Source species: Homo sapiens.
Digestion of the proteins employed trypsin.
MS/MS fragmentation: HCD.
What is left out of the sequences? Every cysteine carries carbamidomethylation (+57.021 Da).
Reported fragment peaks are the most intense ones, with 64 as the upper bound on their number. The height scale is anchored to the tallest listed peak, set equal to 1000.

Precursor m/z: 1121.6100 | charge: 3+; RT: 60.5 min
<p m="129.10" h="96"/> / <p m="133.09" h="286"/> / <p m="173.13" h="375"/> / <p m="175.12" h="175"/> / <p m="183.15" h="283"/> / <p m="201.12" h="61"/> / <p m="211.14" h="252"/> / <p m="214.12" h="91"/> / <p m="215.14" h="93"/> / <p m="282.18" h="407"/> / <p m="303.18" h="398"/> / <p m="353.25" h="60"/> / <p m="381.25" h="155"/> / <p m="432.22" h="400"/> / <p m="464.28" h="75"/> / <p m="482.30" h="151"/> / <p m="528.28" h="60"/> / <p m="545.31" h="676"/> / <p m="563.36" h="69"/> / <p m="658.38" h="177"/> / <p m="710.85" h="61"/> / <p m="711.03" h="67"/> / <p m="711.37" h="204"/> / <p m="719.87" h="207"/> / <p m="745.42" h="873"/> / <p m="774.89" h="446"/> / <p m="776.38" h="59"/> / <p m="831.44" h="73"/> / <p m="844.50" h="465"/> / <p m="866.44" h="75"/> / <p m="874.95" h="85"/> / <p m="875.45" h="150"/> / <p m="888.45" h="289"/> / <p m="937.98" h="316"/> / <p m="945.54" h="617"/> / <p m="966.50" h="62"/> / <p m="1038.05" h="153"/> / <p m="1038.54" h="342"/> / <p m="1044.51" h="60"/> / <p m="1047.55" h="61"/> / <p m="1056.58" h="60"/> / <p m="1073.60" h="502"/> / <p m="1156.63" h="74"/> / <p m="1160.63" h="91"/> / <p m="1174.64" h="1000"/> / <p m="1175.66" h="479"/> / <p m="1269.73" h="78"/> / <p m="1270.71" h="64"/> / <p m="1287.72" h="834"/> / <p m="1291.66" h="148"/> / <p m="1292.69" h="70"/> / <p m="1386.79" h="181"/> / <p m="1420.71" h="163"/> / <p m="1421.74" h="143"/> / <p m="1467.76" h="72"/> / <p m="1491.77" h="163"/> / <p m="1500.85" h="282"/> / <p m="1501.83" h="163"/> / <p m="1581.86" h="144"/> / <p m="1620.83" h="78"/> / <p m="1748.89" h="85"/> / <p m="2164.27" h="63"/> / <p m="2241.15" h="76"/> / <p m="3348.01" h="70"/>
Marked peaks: 175.12 [y1], 303.18 [y2], 432.22 [y3], 545.31 [y4], 658.38 [y5], 745.42 [y6], 844.50 [y7], 945.54 [y8], 1073.60 [y9], 1174.64 [y10], 1287.72 [y11], 1386.79 [y12], 1500.85 [y13], 201.12 [b2], 482.30 [b5], 1620.83 [b15], 1748.89 [b16], 874.95 [b16++], 1038.05 [b19++], 528.28 [y4-NH3], 1056.58 [y9-NH3], 1156.63 [y10-H2O], 1269.73 [y11-H2O], 1270.71 [y11-NH3], 1467.76 [y26-NH3++], 464.28 [b5-H2O], 563.36 [b6-H2O], 866.44 [b16-NH3++], 173.13 [a2], 183.15 [internal IP-CO], 211.14 [internal IP], 214.12 [internal NV], 215.14 [internal LT], 282.18 [internal PLA], 381.25 [internal PLAV], 875.45 [b16++ isotope]
Possible peptides:
* SIPLAVTDALEHIMEQLNVLTQTVSILEQR isolated at M+1, very likely
Mods: none
Calculated mass: 3360.7963 Da
Matched intensity: 68%
Bonds covered: 17 of 29
Order taken from the database: S1-I2, P3-A5, V6-E15